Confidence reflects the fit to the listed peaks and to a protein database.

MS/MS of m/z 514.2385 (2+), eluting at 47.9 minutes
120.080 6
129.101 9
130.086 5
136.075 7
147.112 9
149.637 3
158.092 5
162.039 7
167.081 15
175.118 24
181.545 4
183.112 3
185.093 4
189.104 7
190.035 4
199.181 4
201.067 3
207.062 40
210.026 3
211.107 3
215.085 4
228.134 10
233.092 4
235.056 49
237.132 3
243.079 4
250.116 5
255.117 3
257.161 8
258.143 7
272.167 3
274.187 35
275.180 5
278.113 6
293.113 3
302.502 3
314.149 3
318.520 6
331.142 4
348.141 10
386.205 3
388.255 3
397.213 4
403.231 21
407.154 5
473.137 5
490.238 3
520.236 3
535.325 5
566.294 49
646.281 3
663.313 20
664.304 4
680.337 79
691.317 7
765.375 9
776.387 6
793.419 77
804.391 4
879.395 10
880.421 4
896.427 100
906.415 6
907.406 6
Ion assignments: 136.08 (Imm-Y) | 158.09 (y1-NH3) | 175.12 (y1) | 207.06 (a2) | 228.13 (internal LN) | 235.06 (b2) | 250.12 (internal NY-CO) | 257.16 (y2-NH3) | 274.19 (y2) | 278.11 (internal NY) | 293.11 (internal YE) | 331.14 (internal CLN) | 348.14 (b3) | 386.21 (y3-NH3) | 397.21 (y6(2+)) | 403.23 (y3) | 407.15 (internal NYE) | 520.24 (internal LNYE) | 566.29 (y4) | 663.31 (y5-NH3) | 680.34 (y5) | 776.39 (y6-NH3) | 793.42 (y6) | 879.40 (y7-NH3) | 896.43 (y7)
Candidates:
  MCLNYEVR (confidence 0.99)
Modifications: none | Theoretical neutral mass: 1026.4627 Da | Error: -0.2 ppm | Matched intensity: 75% | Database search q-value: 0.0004 | Protein: Mucin-5AC (MUC5AC, P98088) | Taxon: Homo sapiens | Neutral mass: 1026.462 Da | Stretches of unproven order: none

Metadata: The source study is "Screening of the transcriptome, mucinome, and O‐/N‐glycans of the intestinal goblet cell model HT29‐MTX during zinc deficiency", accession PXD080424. Taxon: Homo sapiens. Peptides were produced with trypsin as the protease. How were the spectra acquired? On Orbitrap Eclipse, using HCD.